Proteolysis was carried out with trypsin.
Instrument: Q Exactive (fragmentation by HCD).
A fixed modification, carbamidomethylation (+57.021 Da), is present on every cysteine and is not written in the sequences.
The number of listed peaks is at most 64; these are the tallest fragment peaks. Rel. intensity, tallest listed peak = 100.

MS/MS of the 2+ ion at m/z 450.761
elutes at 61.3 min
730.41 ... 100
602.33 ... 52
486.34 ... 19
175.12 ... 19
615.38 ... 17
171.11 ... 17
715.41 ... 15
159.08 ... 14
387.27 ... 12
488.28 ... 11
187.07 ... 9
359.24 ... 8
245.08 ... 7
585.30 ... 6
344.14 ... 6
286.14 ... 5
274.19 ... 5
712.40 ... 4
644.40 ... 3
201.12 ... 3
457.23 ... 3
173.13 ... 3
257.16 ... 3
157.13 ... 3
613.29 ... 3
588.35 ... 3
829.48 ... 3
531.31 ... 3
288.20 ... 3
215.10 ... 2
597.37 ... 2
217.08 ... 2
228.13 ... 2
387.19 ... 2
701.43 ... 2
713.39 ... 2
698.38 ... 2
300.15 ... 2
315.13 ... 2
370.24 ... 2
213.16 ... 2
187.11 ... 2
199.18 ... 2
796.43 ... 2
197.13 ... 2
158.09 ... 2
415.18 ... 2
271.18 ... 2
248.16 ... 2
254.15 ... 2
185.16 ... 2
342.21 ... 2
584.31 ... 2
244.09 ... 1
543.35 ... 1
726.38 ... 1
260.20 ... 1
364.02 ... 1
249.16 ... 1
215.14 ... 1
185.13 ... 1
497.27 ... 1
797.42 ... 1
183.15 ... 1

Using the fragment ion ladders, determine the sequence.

Precursor m/z = 450.761, charge = 2+, neutral mass = 899.507 Da.

For the y series, read from the C-terminus and start from water plus a proton (19.018):
y1 175.12: +156.10 = R
y2 274.19: +99.07 = V
y3 387.27: +113.08 = L/I
y4 486.34: +99.07 = V
y5 615.38: +129.04 = E
y6 730.41: +115.03 = D
y7 829.48: +99.07 = V
Final y -> MH+: 71.03 = A

b-ion ladder, read starting at the N-terminus, from a single proton (1.007):
b2 171.11: +170.10 = a gap that could be A + V, or G + L/I
b3 286.14: +115.03 = D
b4 415.18: +129.04 = E

It matches AVDEVLVR, which is 899.508 Da by calculation. The ladders do not distinguish L from I.

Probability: 99%
Fragment ions: [(730.41, "y6"), (486.34, "y4"), (175.12, "y1"), (615.38, "y5"), (171.11, "b2"), (387.27, "y3"), (245.08, "internal-DE"), (344.14, "internal-VDE"), (286.14, "b3"), (274.19, "y2"), (712.40, "y6-H2O"), (457.23, "internal-DEVL"), (257.16, "y2-NH3"), (829.48, "y7"), (215.10, "internal-VD"), (597.37, "y5-H2O"), (217.08, "internal-DE-CO"), (713.39, "y6-NH3"), (370.24, "y3-NH3"), (213.16, "internal-VL"), (187.11, "internal-VD-CO"), (158.09, "y1-NH3"), (415.18, "b4"), (185.16, "internal-VL-CO")]